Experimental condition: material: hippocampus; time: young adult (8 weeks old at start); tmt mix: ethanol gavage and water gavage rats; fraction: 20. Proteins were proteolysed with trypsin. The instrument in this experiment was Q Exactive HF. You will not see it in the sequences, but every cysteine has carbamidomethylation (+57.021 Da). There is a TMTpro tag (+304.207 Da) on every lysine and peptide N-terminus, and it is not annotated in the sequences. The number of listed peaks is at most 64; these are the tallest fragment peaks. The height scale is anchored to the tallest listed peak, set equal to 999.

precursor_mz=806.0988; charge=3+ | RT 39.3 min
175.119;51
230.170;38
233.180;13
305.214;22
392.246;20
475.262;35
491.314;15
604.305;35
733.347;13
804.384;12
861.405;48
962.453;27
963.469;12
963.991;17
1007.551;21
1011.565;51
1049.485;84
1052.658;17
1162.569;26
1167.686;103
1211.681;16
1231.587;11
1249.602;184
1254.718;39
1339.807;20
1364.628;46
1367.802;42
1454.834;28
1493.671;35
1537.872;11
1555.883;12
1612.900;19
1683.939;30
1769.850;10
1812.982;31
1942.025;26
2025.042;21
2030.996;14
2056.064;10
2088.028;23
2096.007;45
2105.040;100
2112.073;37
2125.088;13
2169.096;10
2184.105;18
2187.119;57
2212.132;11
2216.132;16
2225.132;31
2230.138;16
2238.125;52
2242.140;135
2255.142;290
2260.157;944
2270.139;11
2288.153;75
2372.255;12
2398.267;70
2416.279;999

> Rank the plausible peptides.
SVKEDSLSTGAEENSVR
Assignment confidence: confident

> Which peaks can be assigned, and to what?
y1 175.119
y4 475.262
y5 604.305
y6 733.347
y7 804.384
y8 861.405
y9 962.453
y10 1049.485
y11 1162.569
y12 1249.602
y13 1364.628
y14 1493.671
y16 2025.042
b1 392.246
b2 491.314
b4 1052.658
b5 1167.686
b6 1254.718
b7 1367.802
b8 1454.834
b9 1555.883
b10 1612.900
b11 1683.939
b12 1812.982
b13 1942.025
b14 2056.064
y12-H2O 1231.587
b9-H2O 1537.872
b15-H2O 2125.088
b16-NH3 2225.132
a7 1339.807
precursor 2416.279
tag ion 305.214

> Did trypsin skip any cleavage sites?
1 missed, following K3.

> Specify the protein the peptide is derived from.
Isoform 2 of Breast carcinoma-amplified sequence 1 homolog (Bcas1, Q3ZB98-2), residues 381 to 397.

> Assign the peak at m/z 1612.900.
The signal at m/z 1612.900 corresponds to b10, namely the first 10 residues (SVKEDSLSTG), charge 1+.

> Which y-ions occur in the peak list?
y1, y4, y5, y6, y7, y8, y9, y10, y11, y12, y13, y14 and y16.